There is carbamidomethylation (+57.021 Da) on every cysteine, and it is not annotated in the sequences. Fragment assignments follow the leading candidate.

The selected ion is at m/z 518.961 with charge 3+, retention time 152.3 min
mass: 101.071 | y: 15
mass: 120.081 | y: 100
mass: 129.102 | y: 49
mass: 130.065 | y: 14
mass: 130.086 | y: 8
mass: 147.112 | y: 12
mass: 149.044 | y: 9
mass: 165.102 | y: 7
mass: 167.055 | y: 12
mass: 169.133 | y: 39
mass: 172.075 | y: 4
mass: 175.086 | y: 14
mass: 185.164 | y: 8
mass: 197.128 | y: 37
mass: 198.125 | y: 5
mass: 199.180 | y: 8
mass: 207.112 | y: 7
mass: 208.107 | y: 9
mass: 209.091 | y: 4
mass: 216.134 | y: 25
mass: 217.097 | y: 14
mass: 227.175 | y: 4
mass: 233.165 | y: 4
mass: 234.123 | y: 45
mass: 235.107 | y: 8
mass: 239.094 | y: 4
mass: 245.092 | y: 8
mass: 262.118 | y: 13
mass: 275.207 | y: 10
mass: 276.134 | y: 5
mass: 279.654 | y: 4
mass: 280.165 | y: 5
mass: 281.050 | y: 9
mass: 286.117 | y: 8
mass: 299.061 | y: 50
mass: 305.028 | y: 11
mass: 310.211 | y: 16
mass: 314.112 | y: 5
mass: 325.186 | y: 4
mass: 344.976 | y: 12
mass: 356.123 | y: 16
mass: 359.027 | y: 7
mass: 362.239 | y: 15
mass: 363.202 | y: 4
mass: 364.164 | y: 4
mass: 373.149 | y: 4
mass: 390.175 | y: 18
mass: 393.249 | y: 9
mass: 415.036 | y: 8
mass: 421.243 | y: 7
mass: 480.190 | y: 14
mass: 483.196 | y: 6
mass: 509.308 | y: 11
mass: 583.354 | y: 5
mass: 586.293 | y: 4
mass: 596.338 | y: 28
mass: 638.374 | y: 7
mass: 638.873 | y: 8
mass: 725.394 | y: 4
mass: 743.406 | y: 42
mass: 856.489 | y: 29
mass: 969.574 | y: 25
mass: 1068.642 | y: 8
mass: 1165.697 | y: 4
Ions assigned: 147.112 (y1), 275.207 (y2), 362.239 (y3), 509.308 (y4), 596.338 (y5), 743.406 (y6), 856.489 (y7), 969.574 (y8), 1068.642 (y9), 1165.697 (y10), 583.354 (y10++), 262.118 (b2), 390.175 (b3), 586.293 (b5), 129.102 (y1-H2O), 130.086 (y1-NH3), 725.394 (y6-H2O), 363.202 (y6-H2O++), 638.374 (y11-H2O++), 638.873 (y11-NH3++), 245.092 (b2-NH3), 373.149 (b3-NH3), 234.123 (a2), 169.133 (internal-PV-CO), 197.128 (internal-PV), 198.125 (internal-SK-H2O), 199.180 (internal-II-CO), 207.112 (internal-FS-CO), 216.134 (internal-SK), 217.097 (internal-FS-H2O), 227.175 (internal-II), 235.107 (internal-FS), 276.134 (internal-FQ), 310.211 (internal-PVI), 325.186 (internal-QPV), 101.071 (Q immonium), 120.081 (F immonium)
Candidate sequences:
#1 NFQPVIIFSFSKK - confident, 99%
Modified residues: none
Elemental formula: C76H115N17O18
From protein: Exosome RNA helicase MTR4 (MTREX, P42285)
Taxon: Homo sapiens
Stretches of unproven order: N1-F2

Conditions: Sample species: Homo sapiens. The sample: material: peripheral blood mononuclear cells; treatment: untreated control; extract: nuclear proteins; method: Q Exactive LC-MS/MS. The peptides come from proteins digested with trypsin. Precursor fragmentation: HCD.